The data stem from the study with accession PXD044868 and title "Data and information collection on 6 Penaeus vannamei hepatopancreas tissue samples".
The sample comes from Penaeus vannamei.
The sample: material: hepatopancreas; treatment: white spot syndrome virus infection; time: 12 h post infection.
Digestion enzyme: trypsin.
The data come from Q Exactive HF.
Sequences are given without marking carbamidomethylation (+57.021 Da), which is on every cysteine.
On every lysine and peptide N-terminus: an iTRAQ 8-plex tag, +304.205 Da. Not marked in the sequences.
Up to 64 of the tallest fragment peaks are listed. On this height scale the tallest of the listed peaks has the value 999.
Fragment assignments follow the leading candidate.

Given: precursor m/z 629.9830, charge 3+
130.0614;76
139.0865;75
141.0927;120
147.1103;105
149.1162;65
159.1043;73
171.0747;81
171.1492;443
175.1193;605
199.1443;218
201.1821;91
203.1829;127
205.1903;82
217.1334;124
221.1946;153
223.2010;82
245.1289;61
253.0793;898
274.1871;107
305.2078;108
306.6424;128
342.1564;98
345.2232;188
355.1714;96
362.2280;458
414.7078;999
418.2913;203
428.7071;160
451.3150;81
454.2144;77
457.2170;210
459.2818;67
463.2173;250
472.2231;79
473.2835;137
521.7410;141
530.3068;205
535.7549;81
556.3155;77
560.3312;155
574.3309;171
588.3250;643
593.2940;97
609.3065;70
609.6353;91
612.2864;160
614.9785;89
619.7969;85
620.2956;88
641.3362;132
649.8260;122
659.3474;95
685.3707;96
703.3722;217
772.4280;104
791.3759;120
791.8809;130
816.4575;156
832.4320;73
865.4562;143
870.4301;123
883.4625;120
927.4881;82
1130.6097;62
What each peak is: y1 at 175.1193, y2 at 274.1871, y3 at 345.2232, y4 at 473.2835, y5 at 574.3309, y6 at 703.3722, y7 at 816.4575, y5-H2O at 556.3155, y8-H2O at 927.4881, b3-H2O at 620.2956
Sequence: GEM[Oxidation]AFSELETQAVR (prob. 0.99)
PTMs: oxidation on M3 | Formula: C73[13C]7H130N21[15N]O28S | Calculated monoisotopic mass: 1886.9351 Da | Explained intensity: 17% | From protein: Peptidase M14 domain-containing protein (C7M84_018269, A0A3R7M0B1) | Taxon: Penaeus vannamei | Neutral mass: 1886.927 Da | Peptide ends: one end was not made by the enzyme | Order taken from the database: G1-E7